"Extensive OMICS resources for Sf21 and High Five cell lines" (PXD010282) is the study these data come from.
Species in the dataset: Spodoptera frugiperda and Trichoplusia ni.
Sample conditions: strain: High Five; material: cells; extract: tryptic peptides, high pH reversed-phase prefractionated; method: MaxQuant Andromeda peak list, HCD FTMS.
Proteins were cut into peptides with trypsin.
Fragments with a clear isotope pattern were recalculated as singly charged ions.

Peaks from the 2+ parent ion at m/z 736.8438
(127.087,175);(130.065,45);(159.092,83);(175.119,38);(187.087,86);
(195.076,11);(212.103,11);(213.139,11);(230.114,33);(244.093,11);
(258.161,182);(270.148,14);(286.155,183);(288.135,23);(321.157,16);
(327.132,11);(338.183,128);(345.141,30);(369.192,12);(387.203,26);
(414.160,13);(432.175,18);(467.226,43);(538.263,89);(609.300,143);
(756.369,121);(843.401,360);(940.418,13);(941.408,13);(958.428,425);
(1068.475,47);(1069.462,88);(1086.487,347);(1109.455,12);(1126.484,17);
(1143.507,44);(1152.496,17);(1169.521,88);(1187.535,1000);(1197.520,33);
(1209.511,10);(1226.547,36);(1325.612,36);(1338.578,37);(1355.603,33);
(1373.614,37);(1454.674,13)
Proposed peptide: VWTQDSFAAEYR (secure)
Calculated mass: 1471.6732 Da | Mass error: -0.1 ppm | From protein: Rab proteins geranylgeranyltransferase component A (LOC113508531, A0A7E5X2K3) | Location: 108-119 | Protein's organism: Trichoplusia ni | Order taken from the database: none
Matched peaks: y10 (1187.535); y8 (958.428); y7 (843.401); y9 (1086.487); b2 (286.155); a2 (258.161); y5 (609.300); y2 (338.183); y6 (756.369); y4 (538.263); y10-H2O (1169.521); y9-NH3 (1069.462); immonium W (159.092); y9-H2O (1068.475); y3 (467.226); y1 (175.119); y11 (1373.614); y11-H2O (1355.603); TQ internal (230.114); TQD internal (345.141); b3 (387.203); WT internal (288.135); TQDS internal (432.175); y2-NH3 (321.157); y8-NH3 (941.408); y8-H2O (940.418); b3-H2O (369.192); TQ-H2O internal (212.103); QD internal (244.093); TQD-H2O internal (327.132)